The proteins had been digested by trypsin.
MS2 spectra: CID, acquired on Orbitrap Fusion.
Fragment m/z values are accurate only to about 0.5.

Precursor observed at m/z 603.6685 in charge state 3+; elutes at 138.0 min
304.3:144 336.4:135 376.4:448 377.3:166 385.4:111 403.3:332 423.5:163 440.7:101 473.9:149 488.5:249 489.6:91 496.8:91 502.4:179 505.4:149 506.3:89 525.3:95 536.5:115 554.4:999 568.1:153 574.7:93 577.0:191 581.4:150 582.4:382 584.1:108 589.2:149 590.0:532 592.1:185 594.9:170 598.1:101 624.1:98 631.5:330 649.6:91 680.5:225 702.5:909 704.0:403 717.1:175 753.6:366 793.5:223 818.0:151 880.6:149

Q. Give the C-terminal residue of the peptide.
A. R (arginine).

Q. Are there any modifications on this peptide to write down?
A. Yes, a TMT 6/10/11-plex tag on the N-terminus.

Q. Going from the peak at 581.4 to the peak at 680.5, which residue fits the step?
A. Measured gap 99.1 versus residue mass 99.1: a match to valine (V).

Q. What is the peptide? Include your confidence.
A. [+229.1629]-STYVLSNLAEVVER - very strong

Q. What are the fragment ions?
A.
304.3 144 y2+
336.4 135 ?
376.4 448 ?
377.3 166 ?
385.4 111 ?
403.3 332 y3+
423.5 163 ?
440.7 101 ?
473.9 149 ?
488.5 249 ?
489.6 91 ?
496.8 91 ?
502.4 179 y4+
505.4 149 ?
506.3 89 ?
525.3 95 ?
536.5 115 ?
554.4 999 b8++
568.1 153 ?
574.7 93 ?
577.0 191 ?
581.4 150 b3+
582.4 382 ?
584.1 108 ?
589.2 149 ?
590.0 532 b9++
592.1 185 ?
594.9 170 ?
598.1 101 parent-H2O+++
624.1 98 ?
631.5 330 y5+
649.6 91 ?
680.5 225 b4+
702.5 909 y6+
704.0 403 b11++
717.1 175 ?
753.6 366 b12++
793.5 223 b5+
818.0 151 b13++
880.6 149 b6+

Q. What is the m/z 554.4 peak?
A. The peak at m/z 554.4 belongs to b8++, i.e. the first 8 residues (STYVLSNL), charge 2+.

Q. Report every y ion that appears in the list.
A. y2, y3, y4, y5 and y6.

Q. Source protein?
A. F-box only protein 22 (Fbxo22, Q78JE5), residues 18 to 31.

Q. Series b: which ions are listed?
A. b3, b4, b5, b6, b8, b9, b11, b12 and b13.